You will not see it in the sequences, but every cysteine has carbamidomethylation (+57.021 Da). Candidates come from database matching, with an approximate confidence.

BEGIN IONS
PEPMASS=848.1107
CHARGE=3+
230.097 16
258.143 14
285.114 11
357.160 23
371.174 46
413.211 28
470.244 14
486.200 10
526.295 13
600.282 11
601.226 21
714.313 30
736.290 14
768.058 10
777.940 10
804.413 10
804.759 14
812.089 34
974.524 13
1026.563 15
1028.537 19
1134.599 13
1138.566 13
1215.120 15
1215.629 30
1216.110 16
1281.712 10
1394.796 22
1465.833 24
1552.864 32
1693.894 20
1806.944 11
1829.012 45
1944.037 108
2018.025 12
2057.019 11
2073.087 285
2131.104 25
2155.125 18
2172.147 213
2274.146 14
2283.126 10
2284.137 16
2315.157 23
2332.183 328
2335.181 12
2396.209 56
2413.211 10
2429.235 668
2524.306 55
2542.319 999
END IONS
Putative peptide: LPCVEDYLSAILNRVCLLHEK
P(correct): 0.99
Explained intensity: 89% | Bond coverage: 13 of 20 | Taxon: Mus musculus | Order not shown by the fragments: Y7-L8, L12-L17, H19-E20
Annotated peaks:
m/z 258.143: y2-H2O
m/z 357.160: internal PCV
m/z 371.174: b3
m/z 413.211: y3
m/z 470.244: b4
m/z 486.200: internal PCVE
m/z 526.295: y4
m/z 601.226: internal PCVED
m/z 714.313: b6
m/z 1028.537: y17-NH3^2+
m/z 1215.120: y20^2+
m/z 1215.629: y20^2+ isotope
m/z 1281.712: y10
m/z 1394.796: y11
m/z 1465.833: y12
m/z 1552.864: y13
m/z 1829.012: y15
m/z 1944.037: y16
m/z 2073.087: y17
m/z 2155.125: y18-NH3
m/z 2172.147: y18
m/z 2315.157: y19-NH3
m/z 2332.183: y19
m/z 2396.209: b20
m/z 2429.235: y20
m/z 2542.319: precursor

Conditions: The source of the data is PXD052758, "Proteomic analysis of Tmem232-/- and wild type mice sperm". Material from Mus musculus was analysed. The study asks how loss of the transmembrane protein TMEM232 causes immotile, malformed sperm and male infertility in mice. Sperm from caudal epididymides of three Tmem232 knockout and three wild-type adult mice were compared by TMT-labelled quantitative proteomics. The sample: material: sperm from caudal epididymis; time: 8 weeks old; multiplexed genotypes: Tmem232 knockout and wild type. The digestion used trypsin. MS instrument: timsTOF Pro. Charge deconvolution was applied to those fragments whose charge was readable.